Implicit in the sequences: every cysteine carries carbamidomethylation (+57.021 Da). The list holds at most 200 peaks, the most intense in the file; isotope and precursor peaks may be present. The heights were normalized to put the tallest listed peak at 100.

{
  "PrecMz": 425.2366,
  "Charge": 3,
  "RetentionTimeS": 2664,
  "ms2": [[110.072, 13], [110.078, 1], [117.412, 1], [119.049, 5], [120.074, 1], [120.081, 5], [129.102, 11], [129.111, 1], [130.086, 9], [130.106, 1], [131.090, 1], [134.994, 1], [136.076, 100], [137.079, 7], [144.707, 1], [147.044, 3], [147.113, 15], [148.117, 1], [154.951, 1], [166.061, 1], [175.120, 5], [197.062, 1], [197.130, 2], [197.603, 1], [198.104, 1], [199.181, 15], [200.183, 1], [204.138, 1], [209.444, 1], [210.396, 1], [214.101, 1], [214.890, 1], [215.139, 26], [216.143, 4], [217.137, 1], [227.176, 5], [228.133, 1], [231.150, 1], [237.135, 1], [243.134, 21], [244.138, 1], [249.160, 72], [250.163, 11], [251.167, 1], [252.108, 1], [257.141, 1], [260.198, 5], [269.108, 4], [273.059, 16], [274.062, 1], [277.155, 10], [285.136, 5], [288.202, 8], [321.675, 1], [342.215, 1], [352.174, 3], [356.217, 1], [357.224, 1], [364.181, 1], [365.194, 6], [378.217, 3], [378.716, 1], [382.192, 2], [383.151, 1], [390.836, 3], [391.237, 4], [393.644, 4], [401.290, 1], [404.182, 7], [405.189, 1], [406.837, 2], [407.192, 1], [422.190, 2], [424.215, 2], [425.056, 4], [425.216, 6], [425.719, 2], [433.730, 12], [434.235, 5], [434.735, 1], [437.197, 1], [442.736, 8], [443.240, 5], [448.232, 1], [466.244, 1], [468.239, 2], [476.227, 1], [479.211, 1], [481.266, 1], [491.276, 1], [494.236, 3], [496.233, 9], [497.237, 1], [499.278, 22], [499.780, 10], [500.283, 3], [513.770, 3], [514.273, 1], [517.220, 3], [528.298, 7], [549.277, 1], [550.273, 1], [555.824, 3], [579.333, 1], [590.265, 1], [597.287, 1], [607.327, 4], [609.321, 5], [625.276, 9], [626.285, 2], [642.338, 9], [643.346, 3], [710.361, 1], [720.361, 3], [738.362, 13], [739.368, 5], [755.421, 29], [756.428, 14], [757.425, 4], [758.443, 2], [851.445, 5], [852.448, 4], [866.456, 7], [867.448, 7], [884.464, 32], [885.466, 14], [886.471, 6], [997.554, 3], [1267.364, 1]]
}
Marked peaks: immonium H at 110.072, y1-H2O at 129.102, y1-NH3 at 130.086, y1-H2O M+1 at 130.106, y1-NH3 M+1 at 131.090, immonium Y at 136.076, immonium Y M+1 at 137.079, y1 at 147.113, y1 M+1 at 148.117, int. II-CO at 199.181, int. II-CO M+1 at 200.183, int. IE-CO at 215.139, int. IE-CO M+1 at 216.143, int. II at 227.176, int. LN at 228.133, int. IE at 243.134, int. IE M+1 at 244.138, a2 at 249.160, a2 M+1 at 250.163, a2 M+2 at 251.167, int. NH at 252.108, y2 at 260.198, int. HM at 269.108, b2 at 277.155, y5++ at 321.675, int. IIE at 356.217, int. LNH at 365.194, y6++ at 378.217, y6++ M+1 at 378.716, int. HMI at 382.192, int. NHM at 383.151, y3 at 391.237, b7-NH3++ at 433.730, b7-NH3++ M+1 at 434.235, b7-NH3++ M+2 at 434.735, y7++ at 442.736, y7++ M+1 at 443.240, int. ELNH at 494.236, int. LNHM at 496.233, int. LNHM M+1 at 497.237, y8++ at 499.278, y8++ M+1 at 499.780, y8++ M+2 at 500.283, y4 at 528.298, y9++ at 555.824, y5 at 642.338, y5 M+1 at 643.346, y6 at 755.421, y6 M+1 at 756.428, y6 M+2 at 757.425, b7-NH3 at 866.456, y7-NH3 at 867.448, y7 at 884.464, y7 M+1 at 885.466, y7 M+2 at 886.471, y8 at 997.554
Putative peptide: YIIELNHMIK (99%)
Theoretical neutral mass: 1272.6900 Da | Intensity explained: 76% | Measured neutral mass: 1272.688 Da | Residues the ladder does not order: none

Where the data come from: The origin of the sample is Homo sapiens. Digestion of the proteins employed trypsin. Fragmentation by HCD.